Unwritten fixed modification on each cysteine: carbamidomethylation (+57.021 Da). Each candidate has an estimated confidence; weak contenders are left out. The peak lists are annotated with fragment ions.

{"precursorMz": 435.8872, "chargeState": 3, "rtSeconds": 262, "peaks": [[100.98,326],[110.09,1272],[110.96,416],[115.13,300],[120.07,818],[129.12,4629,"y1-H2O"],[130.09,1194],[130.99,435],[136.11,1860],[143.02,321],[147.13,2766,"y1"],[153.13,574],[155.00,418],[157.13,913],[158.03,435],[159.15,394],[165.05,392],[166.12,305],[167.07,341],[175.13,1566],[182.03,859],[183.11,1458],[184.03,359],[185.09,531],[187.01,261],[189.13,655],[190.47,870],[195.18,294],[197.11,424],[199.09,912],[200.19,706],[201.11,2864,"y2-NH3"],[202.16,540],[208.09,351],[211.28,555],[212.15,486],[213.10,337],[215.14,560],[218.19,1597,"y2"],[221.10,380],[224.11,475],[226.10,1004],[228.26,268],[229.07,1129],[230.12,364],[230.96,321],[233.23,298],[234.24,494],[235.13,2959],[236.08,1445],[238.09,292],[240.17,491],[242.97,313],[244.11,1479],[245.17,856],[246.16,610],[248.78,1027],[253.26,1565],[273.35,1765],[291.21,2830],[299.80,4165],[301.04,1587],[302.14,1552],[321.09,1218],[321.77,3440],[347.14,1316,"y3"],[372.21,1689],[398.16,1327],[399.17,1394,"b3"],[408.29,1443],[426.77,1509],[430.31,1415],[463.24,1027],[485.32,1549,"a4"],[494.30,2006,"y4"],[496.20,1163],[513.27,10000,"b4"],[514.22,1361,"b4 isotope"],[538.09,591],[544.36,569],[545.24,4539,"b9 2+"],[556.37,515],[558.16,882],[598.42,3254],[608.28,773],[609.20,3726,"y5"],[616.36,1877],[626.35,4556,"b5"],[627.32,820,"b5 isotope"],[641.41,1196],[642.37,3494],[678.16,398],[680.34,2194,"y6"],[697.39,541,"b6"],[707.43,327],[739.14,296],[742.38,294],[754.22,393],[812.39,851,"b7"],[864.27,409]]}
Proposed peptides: {"LRENLADM[Oxidation]EAK": "high, 99%"}
Mods: oxidation on M8
Theoretical neutral mass: 1304.6395 Da
Cleavages seen: 8 of 10
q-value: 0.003
Neutral mass: 1304.640 Da

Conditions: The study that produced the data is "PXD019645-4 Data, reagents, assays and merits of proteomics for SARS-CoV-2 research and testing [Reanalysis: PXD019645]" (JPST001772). enzyme=trypsin. MS instrument: Orbitrap Fusion Lumos. Fragments were measured at unit resolution, so match them within 0.5 m/z.